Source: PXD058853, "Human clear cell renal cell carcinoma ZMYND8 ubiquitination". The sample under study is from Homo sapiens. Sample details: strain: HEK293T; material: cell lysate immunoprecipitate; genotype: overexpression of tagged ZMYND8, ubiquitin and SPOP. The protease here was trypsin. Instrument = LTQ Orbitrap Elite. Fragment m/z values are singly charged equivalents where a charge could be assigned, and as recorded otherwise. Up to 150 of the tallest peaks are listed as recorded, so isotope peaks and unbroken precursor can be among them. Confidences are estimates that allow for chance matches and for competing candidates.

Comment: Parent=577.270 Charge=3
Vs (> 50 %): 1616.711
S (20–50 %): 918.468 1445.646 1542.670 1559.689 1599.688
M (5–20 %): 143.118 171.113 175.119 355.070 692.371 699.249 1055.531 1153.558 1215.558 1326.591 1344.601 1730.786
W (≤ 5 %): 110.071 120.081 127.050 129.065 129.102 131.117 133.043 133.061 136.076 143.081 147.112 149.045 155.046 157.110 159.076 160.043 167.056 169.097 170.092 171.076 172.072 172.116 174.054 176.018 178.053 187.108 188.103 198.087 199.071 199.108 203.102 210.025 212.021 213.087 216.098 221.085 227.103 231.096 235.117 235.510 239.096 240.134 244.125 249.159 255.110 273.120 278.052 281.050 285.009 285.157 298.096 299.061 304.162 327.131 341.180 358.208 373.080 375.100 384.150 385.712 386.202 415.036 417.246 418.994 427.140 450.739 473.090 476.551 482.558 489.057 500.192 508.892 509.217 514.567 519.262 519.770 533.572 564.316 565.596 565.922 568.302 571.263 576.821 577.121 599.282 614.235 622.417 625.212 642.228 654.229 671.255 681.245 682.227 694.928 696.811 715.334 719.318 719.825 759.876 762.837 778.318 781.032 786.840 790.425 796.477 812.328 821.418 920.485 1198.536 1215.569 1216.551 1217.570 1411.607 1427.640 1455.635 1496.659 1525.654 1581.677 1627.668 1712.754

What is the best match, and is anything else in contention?
LGNTEC(cam)HPEQFLER (confidence 99%)

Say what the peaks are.
1616.71: y13 | 918.47: y7 | 1599.69: y13-NH3 | 1559.69: y12 | 1445.65: y11 | 1542.67: y12-NH3 | 1215.56: y9 | 1055.53: y8 | 1344.60: y10 | 1326.59: y10-H2O | 171.11: b2 | 143.12: a2 | 175.12: y1 | 692.37: y5 | 110.07: immonium H | 1427.64: y11-H2O | 564.32: y4 | 298.10: int. C(cam)H | 285.16: b3 | 821.42: y6 | 571.26: precursor-H2O³⁺ | 417.25: y3 | 216.10: int. NT | 120.08: immonium F | 304.16: y2 | 1198.54: y9-NH3 | 1216.55: y9 isotope | 172.07: int. GN | 133.04: immonium C(cam) | 273.12: int. GNT | 255.11: int. GNT-H2O | 227.10: int. PE | 427.14: int. EC(cam)H | 519.26: y8-H2O²⁺ | 203.10: int. TE-CO | 188.10: int. NT-CO | 172.12: b2 isotope | 386.20: b4 | 235.12: int. HP | 812.33: b7 | 199.11: int. PE-CO | 198.09: int. NT-H2O | 358.21: a4 | 599.28: y9-H2O²⁺ | 231.10: int. TE | 213.09: int. TE-H2O | 157.11: y1-H2O

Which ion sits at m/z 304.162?
Ion: y2. m/z: 304.162. Corresponds to the last 2 residues (ER), charge 1+.

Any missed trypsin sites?
None were missed.

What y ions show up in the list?
y1, y2, y3, y4, y5, y6, y7, y8, y9, y10, y11, y12 and y13.

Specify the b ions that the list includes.
b2, b3, b4 and b7.